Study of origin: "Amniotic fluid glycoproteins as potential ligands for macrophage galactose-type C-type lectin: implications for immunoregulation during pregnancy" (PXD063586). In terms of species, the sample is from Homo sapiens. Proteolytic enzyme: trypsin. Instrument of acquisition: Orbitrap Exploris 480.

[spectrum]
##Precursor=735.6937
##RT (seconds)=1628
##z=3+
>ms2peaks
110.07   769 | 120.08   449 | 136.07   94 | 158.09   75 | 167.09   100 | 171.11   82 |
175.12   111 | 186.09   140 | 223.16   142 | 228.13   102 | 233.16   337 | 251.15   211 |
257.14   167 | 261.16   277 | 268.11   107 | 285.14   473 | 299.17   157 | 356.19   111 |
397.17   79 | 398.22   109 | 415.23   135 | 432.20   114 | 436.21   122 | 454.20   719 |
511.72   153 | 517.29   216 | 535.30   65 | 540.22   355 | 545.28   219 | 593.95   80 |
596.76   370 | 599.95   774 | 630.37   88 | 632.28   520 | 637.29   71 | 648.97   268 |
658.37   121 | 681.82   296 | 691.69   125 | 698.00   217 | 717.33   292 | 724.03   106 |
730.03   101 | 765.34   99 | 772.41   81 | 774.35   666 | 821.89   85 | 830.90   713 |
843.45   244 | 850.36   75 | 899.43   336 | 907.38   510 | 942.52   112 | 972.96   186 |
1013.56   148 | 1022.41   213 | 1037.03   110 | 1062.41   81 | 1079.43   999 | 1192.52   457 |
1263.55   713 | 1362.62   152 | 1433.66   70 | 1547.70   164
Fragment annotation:
175.12	y1 +R
397.17	y5^2
850.36	y6 +G
907.38	y7 +G
454.20	y7^2
1022.41	y8 +D
1079.43	y9 +G
540.22	y9^2
1192.52	y10 +L
596.76	y10^2
1263.55	y11 +A
632.28	y11^2
1362.62	y12 +V
681.82	y12^2
1433.66	y13 +A
717.33	y13^2
1547.70	y14 +N
774.35	y14^2
830.90	y15^2 +L
899.43	y16^2 +H
599.95	y16^3
972.96	y17^2 +F
648.97	y17^3
698.00	y18^3 +F
261.16	b2 +IF
545.28	b4 +FH
658.37	b5 +L
772.41	b6 +N
843.45	b7 +A
942.52	b8 +V
1013.56	b9 +A
158.09	y1-NH3
1062.41	y9-NH3
765.34	y14-H2O^2
821.89	y15-H2O^2
233.16	a2
517.29	a4
630.37	a5
223.16	HL-CO internal
228.13	LN internal
251.15	HL internal
299.17	LNA internal
356.19	NAVA internal
398.22	FHL internal
432.20	FFH internal
110.07	Imm-H
120.08	Imm-F
136.07	Imm-Y
Ranking:
1. IFFHLNAVALGDGGH[Carbamidomethyl]YTC[Carbamidomethyl]R (70%)